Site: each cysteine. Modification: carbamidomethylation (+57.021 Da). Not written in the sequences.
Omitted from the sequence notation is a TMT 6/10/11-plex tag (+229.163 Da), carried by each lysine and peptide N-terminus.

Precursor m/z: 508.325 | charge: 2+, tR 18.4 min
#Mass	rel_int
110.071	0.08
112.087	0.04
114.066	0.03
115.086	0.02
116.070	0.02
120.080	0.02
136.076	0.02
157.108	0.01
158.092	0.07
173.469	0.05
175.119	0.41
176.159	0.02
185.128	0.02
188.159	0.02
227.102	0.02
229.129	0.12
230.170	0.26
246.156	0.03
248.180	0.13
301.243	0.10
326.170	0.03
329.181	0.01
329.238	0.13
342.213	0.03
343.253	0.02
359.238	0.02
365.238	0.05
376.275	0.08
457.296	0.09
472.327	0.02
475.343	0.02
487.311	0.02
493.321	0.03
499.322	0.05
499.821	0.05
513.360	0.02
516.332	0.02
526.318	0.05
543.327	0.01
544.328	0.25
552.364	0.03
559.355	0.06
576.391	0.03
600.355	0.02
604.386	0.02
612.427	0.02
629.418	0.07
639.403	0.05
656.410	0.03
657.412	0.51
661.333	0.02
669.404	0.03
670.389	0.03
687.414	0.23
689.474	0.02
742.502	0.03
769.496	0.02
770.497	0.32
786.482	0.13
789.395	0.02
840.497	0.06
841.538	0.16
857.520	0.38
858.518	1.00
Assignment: VQSLLAR - possible, 60%; or VQSLIAR - unlikely, 35%
Observed mass: 1014.635 Da
Assignments, assuming the first:
b4+ 657.412
y1+ 175.119
b5+ 770.497
intact tag 230.170
b3+ 544.328
y6+ 687.414
b6+ 841.538
b1+ 329.238
y2-NH3+ 229.129
a1+ 301.243
b2+ 457.296
a4+ 629.418
y1-NH3+ 158.092
y5+ 559.355
precursor-H2O++ iso1 499.821
b3-H2O+ 526.318
b4-H2O+ 639.403
precursor-H2O++ 499.322
imm. R-NH3 112.087
y2+ 246.156
y6-NH3+ 670.389
a5+ 742.502
y3-NH3+ 342.213
y6-H2O+ 669.404
a3+ 516.332
y4+ 472.327
y3+ 359.238
internal LA 185.128
internal QSL 329.181
y1-H2O+ 157.108

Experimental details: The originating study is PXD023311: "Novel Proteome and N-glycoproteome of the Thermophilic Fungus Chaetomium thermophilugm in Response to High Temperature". The sample under study is from Thermochaetoides thermophila. Proteins were proteolysed with trypsin. MS/MS on Q Exactive Plus, fragmentation by HCD.